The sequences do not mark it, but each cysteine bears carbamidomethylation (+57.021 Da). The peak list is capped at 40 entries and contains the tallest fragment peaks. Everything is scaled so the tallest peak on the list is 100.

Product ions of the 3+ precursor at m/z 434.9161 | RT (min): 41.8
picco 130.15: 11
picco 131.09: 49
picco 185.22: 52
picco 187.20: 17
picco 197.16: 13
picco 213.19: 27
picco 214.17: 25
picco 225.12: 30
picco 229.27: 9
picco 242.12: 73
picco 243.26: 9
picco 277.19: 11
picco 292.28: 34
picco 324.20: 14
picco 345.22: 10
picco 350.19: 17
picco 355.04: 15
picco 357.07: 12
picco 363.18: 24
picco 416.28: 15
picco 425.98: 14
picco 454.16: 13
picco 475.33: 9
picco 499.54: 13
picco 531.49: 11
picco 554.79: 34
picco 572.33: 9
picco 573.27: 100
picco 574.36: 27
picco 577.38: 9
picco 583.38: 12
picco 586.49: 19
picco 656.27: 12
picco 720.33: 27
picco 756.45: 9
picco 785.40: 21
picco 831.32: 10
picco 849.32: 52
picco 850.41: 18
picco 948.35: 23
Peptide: LQIVEM(ox)PLAHK(+8) - moderate, 80% / LQIVEMP(ox)LAHK(+8) - very low, 20%
Too few site-determining ions to place the modification firmly.
Precursor neutral mass: 1301.726 Da
Peak labels for the leading candidate: 363.18 y3 | 573.27 y5 | 720.33 y6 | 849.32 y7 | 948.35 y8 | 531.49 y9++ | 242.12 b2 | 355.04 b3 | 454.16 b4 | 583.38 b5 | 345.22 y3-H2O | 416.28 y7-H2O++ | 225.12 b2-NH3 | 292.28 b5++ or y2 | 574.36 y5 isotope | 850.41 y7 isotope

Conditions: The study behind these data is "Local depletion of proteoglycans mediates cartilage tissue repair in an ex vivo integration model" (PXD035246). The sample was obtained from Sus scrofa domesticus. Experimental condition: material: articular cartilage explant; medium: SILAC DMEM with 10% dialyzed FBS, heavy arginine and lysine. Digestion protease: trypsin. Acquisition: HCD on Orbitrap Fusion Lumos. Fragment masses are of low resolution, good to about 0.5 m/z.